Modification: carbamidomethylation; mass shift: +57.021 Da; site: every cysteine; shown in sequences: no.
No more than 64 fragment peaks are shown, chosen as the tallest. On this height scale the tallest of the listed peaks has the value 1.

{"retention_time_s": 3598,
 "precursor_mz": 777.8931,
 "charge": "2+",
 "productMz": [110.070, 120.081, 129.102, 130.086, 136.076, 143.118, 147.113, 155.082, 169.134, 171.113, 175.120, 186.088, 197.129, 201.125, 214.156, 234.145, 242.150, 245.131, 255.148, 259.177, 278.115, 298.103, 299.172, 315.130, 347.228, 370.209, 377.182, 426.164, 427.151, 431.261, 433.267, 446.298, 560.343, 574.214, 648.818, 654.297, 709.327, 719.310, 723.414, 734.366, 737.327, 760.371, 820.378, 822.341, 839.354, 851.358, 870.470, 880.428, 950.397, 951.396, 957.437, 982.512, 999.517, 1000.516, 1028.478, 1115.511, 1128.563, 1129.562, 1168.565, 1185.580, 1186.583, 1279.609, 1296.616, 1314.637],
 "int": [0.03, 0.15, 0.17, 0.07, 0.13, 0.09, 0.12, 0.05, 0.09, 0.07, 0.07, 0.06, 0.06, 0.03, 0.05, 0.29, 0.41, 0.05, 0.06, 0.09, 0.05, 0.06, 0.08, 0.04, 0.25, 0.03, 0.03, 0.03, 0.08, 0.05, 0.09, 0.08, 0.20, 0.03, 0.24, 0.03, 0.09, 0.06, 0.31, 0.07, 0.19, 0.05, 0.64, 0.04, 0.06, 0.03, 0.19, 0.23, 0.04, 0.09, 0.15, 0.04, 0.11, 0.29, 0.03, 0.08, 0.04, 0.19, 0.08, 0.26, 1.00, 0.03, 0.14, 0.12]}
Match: AGIQGEEFYNVLSK
How sure: 99%
PTMs: none | Chemical formula: C70H107N17O23 | Precursor error: -0.6 ppm | Organism: Sordaria macrospora | Measured neutral mass: 1553.772 Da | Order taken from the database: A1-I3, F8-Y9
Marked peaks: 120.081 = imm. F, 129.102 = y1-H2O, 130.086 = y1-NH3, 136.076 = imm. Y, 147.113 = y1, 214.156 = a3, 234.145 = y2, 242.150 = b3, 299.172 = int(GIQ), 315.130 = int(QGE), 347.228 = y3, 370.209 = b4, 377.182 = int(YNV), 446.298 = y4, 560.343 = y5, 870.470 = y7, 999.517 = y8, 1128.563 = y9, 1168.565 = y10-NH3, 1185.580 = y10, 1296.616 = y11-NH3

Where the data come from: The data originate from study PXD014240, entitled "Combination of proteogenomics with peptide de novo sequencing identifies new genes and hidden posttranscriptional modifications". This one is from Sordaria macrospora. Recorded for this sample: strain: R19027 (wild type); genotype: wild type; genome: PRJNA391581; material: mycelium; time: 7 days; medium: BMM liquid medium; method: trypsin digestion, pH 8. The peptides result from digestion with trypsin.